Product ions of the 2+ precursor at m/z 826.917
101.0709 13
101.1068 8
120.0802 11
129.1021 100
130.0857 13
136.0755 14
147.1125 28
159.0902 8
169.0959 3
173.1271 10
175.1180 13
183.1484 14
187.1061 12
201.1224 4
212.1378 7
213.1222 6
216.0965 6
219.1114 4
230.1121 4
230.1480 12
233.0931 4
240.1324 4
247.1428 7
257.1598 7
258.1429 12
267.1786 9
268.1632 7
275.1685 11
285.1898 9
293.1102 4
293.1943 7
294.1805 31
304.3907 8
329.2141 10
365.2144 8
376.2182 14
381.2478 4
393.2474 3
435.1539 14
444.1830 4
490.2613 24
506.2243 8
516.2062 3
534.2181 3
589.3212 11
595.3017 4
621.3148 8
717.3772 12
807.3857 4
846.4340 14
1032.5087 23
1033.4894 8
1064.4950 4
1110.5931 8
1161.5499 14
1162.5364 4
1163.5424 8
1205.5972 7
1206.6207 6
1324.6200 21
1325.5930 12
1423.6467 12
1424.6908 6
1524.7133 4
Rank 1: KTVYEWEQVNTQK - 99%
Intensity explained: 61%
Backbone bonds with an ion: 12 of 12
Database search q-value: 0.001
Precursor neutral mass: 1651.819 Da
Order taken from the database: none
Interpreted peaks:
101.0709 13 imm. Q
101.1068 8 a1
120.0802 11 ?
129.1021 100 y1-18
130.0857 13 y1-17
136.0755 14 imm. Y
147.1125 28 y1
159.0902 8 imm. W
169.0959 3 ?
173.1271 10 ?
175.1180 13 ?
183.1484 14 ?
187.1061 12 ?
201.1224 4 ?
212.1378 7 b2-18
213.1222 6 b2-17
216.0965 6 ?
219.1114 4 ?
230.1121 4 ?
230.1480 12 b2
233.0931 4 ?
240.1324 4 ?
247.1428 7 ?
257.1598 7 y2-18
258.1429 12 y2-17
267.1786 9 ?
268.1632 7 ?
275.1685 11 y2
285.1898 9 ?
293.1102 4 ?
293.1943 7 ?
294.1805 31 ?
304.3907 8 ?
329.2141 10 b3
365.2144 8 ?
376.2182 14 y3
381.2478 4 ?
393.2474 3 ?
435.1539 14 ?
444.1830 4 int. WEQ
490.2613 24 y4
506.2243 8 ?
516.2062 3 ?
534.2181 3 ?
589.3212 11 y5
595.3017 4 ?
621.3148 8 b5
717.3772 12 y6
807.3857 4 b6
846.4340 14 y7
1032.5087 23 y8
1033.4894 8 ?
1064.4950 4 b8
1110.5931 8 ?
1161.5499 14 y9
1162.5364 4 ?
1163.5424 8 b9
1205.5972 7 ?
1206.6207 6 ?
1324.6200 21 y10
1325.5930 12 ?
1423.6467 12 y11
1424.6908 6 ?
1524.7133 4 y12

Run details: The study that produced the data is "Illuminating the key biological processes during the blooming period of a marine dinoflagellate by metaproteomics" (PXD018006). The sample was prepared from Prorocentrum donghaiense. The sample was digested using trypsin. Instrument: Q Exactive HF; fragmentation: HCD.